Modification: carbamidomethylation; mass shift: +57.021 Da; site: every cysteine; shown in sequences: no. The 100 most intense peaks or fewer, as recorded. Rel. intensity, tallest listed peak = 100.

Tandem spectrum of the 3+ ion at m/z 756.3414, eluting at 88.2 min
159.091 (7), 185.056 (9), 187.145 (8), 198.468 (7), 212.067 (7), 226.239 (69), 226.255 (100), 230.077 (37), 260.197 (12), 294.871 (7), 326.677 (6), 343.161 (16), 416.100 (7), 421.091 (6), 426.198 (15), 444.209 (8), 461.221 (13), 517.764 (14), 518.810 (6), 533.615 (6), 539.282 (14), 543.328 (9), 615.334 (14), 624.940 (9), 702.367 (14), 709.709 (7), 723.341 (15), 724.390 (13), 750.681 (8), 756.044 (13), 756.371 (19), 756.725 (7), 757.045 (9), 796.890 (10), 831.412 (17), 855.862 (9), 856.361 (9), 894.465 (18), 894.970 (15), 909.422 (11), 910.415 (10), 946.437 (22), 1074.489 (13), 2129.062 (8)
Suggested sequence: DNLTLWTSDM(ox)QDESPEEIK [0.99]
Modifications: oxidation on M10
Formula: C95H147N23O39S
Intensity explained: 33%
Neutral mass: 2266.002 Da
Order not fixed by the main ion series: D1-N2, W6-M10, P15-E17, I18-K19
Peak labels: 159.09 = imm(W), 212.07 = b2-H2O, 230.08 = b2, 260.20 = y2, 343.16 = b3, 426.20 = b4-H2O, 444.21 = b4, 539.28 = b5-H2O, 615.33 = y5, 702.37 = y6, 831.41 = y7, 855.86 = y14²⁺, 856.36 = y14²⁺ M+1, 946.44 = y8, 1074.49 = y9

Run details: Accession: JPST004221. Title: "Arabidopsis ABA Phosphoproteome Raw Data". Sample: Arabidopsis thaliana. Sample details: strain: Col-0; genotype: wild type; material: root; treatment: abscisic acid (ABA); dose: 50 µM; time: 0 min; extract: phosphopeptide enrichment (HAMMOC). Digestion: trypsin. Tandem mass spectra were obtained on Q Exactive by means of HCD fragmentation.